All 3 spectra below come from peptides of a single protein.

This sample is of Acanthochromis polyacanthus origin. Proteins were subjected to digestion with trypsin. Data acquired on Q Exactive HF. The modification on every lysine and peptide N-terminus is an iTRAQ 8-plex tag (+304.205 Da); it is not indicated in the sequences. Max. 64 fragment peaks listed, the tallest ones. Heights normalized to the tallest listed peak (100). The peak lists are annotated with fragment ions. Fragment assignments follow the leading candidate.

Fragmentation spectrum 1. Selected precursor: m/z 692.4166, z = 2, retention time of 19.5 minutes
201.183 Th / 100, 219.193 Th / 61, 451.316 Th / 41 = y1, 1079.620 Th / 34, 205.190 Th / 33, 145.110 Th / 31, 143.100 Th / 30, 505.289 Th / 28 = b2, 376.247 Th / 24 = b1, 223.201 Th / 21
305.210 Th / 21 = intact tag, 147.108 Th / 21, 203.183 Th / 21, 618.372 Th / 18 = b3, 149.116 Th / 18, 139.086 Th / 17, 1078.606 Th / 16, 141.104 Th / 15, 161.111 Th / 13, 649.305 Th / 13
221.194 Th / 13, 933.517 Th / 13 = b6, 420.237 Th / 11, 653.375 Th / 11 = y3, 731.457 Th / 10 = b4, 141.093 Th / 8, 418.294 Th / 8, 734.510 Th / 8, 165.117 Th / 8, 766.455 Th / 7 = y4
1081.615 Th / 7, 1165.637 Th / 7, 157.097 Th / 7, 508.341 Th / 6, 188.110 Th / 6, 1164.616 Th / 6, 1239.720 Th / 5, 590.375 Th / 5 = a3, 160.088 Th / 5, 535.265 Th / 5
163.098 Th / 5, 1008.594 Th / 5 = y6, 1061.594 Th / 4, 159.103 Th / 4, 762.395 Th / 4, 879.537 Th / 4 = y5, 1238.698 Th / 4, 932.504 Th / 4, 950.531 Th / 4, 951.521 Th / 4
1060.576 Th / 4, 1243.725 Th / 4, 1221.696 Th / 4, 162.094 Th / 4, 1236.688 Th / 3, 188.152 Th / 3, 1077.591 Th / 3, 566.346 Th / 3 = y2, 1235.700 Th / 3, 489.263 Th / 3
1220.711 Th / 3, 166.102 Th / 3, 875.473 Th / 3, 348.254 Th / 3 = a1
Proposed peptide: AEIISDK, secure, 99%

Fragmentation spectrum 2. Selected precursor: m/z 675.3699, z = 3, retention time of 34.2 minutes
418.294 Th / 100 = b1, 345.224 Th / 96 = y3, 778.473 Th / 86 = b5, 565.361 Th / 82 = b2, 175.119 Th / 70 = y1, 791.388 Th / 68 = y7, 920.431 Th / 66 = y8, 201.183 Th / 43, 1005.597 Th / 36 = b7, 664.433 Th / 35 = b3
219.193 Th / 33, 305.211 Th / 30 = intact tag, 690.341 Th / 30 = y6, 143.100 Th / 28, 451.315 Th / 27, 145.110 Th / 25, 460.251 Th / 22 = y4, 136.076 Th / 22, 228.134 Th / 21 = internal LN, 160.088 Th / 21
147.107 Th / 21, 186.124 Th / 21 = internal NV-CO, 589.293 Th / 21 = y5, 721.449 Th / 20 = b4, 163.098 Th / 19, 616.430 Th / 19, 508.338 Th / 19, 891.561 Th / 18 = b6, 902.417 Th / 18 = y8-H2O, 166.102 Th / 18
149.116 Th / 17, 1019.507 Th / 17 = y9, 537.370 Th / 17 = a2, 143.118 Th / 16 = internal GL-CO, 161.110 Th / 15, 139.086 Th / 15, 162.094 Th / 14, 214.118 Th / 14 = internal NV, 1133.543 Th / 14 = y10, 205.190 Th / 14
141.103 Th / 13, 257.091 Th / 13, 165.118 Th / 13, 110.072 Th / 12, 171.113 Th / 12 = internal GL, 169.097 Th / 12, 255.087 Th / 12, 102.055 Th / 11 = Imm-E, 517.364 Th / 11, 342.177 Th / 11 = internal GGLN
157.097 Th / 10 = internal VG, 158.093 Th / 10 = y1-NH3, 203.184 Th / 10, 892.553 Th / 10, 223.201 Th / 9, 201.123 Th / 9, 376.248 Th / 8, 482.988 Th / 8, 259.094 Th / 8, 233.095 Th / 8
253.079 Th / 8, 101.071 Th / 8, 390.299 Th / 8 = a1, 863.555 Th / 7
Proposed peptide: LFVGGLNVETTEDGLR, secure, 99%

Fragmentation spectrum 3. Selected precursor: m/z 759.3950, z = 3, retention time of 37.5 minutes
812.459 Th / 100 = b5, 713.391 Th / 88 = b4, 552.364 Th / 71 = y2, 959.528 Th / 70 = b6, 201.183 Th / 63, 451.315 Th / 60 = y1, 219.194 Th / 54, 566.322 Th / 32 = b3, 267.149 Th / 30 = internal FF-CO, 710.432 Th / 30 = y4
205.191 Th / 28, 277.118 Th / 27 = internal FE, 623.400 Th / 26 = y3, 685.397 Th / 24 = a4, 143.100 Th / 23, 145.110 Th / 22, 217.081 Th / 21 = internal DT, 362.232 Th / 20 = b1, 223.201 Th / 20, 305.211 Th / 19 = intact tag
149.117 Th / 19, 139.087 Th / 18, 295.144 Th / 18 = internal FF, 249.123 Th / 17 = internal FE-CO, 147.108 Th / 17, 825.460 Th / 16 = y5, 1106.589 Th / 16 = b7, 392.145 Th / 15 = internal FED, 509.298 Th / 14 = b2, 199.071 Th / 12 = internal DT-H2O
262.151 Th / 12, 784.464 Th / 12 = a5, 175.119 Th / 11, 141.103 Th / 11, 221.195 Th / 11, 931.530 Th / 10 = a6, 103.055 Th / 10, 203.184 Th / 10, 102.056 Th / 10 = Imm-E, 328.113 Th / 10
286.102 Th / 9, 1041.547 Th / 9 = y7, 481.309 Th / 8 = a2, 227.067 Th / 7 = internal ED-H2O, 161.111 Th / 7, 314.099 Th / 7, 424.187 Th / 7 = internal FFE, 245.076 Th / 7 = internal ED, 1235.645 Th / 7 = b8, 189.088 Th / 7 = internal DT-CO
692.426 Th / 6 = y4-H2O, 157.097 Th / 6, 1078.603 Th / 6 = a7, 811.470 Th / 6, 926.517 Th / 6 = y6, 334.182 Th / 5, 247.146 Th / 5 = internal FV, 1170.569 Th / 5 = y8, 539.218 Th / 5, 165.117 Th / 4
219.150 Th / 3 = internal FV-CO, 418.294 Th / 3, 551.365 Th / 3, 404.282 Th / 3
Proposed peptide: GFGFVFFEDTDSATK, secure, 99%

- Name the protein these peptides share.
  Heteroous nuclear ribonucleoprotein A0 (A0A3Q1ECW1).

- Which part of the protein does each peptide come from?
  LFVGGLNVETTEDGLR (15-30), AEIISDK (133-139), GFGFVFFEDTDSATK (146-160).

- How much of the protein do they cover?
  12%, that is 38 of 306 residues.